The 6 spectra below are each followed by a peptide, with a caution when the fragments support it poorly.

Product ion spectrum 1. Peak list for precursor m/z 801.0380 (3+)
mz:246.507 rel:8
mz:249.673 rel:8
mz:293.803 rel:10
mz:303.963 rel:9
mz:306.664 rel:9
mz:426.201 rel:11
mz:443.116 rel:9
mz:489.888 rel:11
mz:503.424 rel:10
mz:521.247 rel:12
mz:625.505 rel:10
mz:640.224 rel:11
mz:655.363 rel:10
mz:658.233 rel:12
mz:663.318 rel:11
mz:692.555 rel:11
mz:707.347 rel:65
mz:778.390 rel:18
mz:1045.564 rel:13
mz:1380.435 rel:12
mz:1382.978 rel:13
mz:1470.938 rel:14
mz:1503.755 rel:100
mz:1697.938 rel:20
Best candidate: SSGPPPPSGSSGSEAAAGAAAPASQHPA, 60%; else something else, 40%
Labelled peaks: {"y8+": 778.390, "b5+": 426.201, "b8+": 707.347, "y5-H2O+": 521.247}

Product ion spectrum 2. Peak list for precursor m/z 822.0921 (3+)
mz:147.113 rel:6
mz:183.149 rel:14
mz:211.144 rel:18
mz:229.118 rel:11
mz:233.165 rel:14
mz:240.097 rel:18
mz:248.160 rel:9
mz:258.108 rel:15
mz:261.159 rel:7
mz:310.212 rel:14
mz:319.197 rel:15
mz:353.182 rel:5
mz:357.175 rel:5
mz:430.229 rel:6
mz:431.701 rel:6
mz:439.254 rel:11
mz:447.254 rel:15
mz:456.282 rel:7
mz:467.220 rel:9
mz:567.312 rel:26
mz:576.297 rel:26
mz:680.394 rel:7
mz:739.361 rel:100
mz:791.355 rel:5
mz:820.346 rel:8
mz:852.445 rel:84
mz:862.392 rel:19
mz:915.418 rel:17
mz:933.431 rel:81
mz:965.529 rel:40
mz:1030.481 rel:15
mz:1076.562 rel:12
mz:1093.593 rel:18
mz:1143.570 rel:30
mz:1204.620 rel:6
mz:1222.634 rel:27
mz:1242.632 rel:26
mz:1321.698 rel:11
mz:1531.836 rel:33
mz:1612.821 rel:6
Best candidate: IFGESEQAAPLVEQLIYEQATK, 75%; else something else, 25%
Labelled peaks: {"y1+": 147.113, "y2+": 248.160, "y3+": 319.197, "y4+": 447.254, "y5+": 576.297, "y6+": 739.361, "y7+": 852.445, "y8+": 965.529, "y9+": 1093.593, "y10+": 1222.634, "y11+": 1321.698, "y13+": 1531.836, "b2+": 261.159, "b7+": 791.355, "b8+": 862.392, "b9+": 933.431, "b10+": 1030.481, "b11+": 1143.570, "b12+": 1242.632, "b15+": 1612.821, "y4-NH3+": 430.229, "y9-NH3+": 1076.562, "y10-H2O+": 1204.620, "b9-H2O+": 915.418, "a2+": 233.165, "int PL-CO": 183.149, "int PL": 211.144, "int VE": 229.118, "int EQ-H2O": 240.097, "int EQ": 258.108, "int PLV": 310.212, "int VEQ": 357.175, "int PLVE": 439.254, "int PLVEQ": 567.312, "int PLVEQL": 680.394}

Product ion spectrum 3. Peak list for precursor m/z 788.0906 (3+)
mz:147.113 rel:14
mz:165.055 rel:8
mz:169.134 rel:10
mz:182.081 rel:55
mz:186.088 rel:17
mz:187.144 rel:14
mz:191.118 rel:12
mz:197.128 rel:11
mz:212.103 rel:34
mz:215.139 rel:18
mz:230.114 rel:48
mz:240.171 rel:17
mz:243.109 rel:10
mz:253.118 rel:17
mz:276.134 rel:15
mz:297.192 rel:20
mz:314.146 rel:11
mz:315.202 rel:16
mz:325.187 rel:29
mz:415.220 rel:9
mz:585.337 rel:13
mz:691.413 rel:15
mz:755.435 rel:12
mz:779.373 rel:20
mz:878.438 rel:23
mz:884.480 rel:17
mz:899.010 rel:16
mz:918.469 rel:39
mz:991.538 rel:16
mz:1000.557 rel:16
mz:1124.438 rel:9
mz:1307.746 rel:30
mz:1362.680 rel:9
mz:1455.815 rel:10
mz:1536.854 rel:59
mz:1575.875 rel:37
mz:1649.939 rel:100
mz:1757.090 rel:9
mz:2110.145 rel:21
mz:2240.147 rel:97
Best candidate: GATIPYRPKPASTPVIFAGGQAY, 90%
Calculated mass: 2361.2481 Da
Explained intensity: 56%
Backbone bonds with an ion: 7 of 22
Cleavage: one end was not made by the enzyme
Labelled peaks: {"y1+": 182.081, "y2+": 253.118, "b3+": 230.114, "b15+": 1536.854, "b16+": 1649.939, "b17++": 899.010, "b20++": 991.538, "b21+": 2110.145, "b3-H2O+": 212.103, "b4-H2O+": 325.187, "int PV-CO": 169.134, "int GQ": 186.088, "int TI-CO": 187.144, "int PV": 197.128, "int TI": 215.139, "int GGQ": 243.109, "int FAG": 276.134, "int KPA": 297.192, "int AGGQ": 314.146, "int PVIFAG": 585.337}

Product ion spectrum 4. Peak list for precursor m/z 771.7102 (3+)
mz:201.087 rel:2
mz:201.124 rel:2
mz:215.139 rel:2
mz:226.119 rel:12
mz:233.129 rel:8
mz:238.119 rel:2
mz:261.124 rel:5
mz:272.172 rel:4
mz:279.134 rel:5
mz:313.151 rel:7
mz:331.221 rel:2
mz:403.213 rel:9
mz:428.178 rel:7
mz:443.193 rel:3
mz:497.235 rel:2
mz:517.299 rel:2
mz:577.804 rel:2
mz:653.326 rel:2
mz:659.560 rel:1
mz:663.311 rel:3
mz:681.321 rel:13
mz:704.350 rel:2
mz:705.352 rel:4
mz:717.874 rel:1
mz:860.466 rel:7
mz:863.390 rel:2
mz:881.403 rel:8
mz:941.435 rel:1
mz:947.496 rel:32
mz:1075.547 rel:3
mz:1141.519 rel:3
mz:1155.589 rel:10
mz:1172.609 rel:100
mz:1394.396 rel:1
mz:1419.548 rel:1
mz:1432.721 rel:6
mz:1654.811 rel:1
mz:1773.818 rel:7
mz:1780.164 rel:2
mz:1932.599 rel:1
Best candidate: AEPSAGDGPVPYPQSSGSLIMPR, 90%
Calculated mass: 2312.1107 Da
Explained intensity: 80%
Backbone bonds with an ion: 8 of 22
Labelled peaks: {"y2+": 272.172, "y3+": 403.213, "y8+": 860.466, "y9+": 947.496, "y10+": 1075.547, "y11+": 1172.609, "y13+": 1432.721, "b2+": 201.087, "b10+": 881.403, "b12+": 1141.519, "y11-NH3+": 1155.589, "y11-H2O++": 577.804, "b10-H2O+": 863.390, "int SL": 201.124, "int PQ": 226.119, "int PY-CO": 233.129, "int PY": 261.124, "int PQS": 313.151, "int PSAGD": 428.178}

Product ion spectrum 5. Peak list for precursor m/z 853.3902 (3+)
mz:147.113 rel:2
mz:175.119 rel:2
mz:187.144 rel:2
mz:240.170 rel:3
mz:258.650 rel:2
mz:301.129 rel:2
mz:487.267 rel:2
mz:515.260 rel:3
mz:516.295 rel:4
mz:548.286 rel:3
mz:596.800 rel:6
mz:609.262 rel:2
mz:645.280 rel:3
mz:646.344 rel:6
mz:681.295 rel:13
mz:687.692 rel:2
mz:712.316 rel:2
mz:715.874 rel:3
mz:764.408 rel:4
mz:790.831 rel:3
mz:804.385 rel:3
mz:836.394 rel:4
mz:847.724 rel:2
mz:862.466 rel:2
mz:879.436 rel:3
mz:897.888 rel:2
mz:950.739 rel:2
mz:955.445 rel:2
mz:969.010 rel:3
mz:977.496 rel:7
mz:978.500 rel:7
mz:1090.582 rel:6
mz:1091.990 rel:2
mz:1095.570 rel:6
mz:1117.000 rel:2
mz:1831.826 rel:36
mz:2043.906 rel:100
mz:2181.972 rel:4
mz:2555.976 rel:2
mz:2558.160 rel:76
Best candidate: ITYHPDGPEGQAYEVDFTPPFR, carrying a sodium ion in place of a proton (+21.982 Da) at an undetermined site, 40%; else something else, 60%
Labelled peaks: {"y1+": 175.119, "y4+": 516.295, "y4++": 258.650, "y6+": 764.408, "y7+": 879.436, "y8+": 978.500, "y16+": 1831.826, "y18+": 2043.906, "b4+": 515.260, "b11++": 609.262, "b14++": 790.831, "b16++": 897.888, "a2+": 187.144, "a4+": 487.267, "prec-NH3+++": 847.724, "prec+": 2558.160, "int YH": 301.129}

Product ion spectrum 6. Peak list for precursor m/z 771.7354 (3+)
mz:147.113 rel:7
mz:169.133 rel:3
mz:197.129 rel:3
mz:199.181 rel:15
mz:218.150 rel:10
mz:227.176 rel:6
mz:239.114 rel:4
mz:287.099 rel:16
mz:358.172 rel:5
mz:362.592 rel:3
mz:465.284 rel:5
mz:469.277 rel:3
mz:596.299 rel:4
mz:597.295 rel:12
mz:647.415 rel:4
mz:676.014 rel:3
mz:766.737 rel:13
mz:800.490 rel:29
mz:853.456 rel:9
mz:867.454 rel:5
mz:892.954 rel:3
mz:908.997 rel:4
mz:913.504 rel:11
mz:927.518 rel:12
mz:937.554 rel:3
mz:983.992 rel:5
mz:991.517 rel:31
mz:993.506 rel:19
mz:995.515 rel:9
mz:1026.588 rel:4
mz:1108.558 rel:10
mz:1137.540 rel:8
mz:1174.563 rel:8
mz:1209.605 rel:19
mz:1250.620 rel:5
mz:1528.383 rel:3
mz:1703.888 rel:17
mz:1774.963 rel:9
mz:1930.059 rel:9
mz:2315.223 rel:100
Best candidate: unassigned

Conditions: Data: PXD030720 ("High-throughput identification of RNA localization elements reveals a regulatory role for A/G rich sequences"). Sample origin: Mus musculus. The digesting enzyme was trypsin. Spectra were acquired on Q Exactive HF. The peak lists were processed by MaxQuant, which moves fragments of known charge to their 1+ m/z.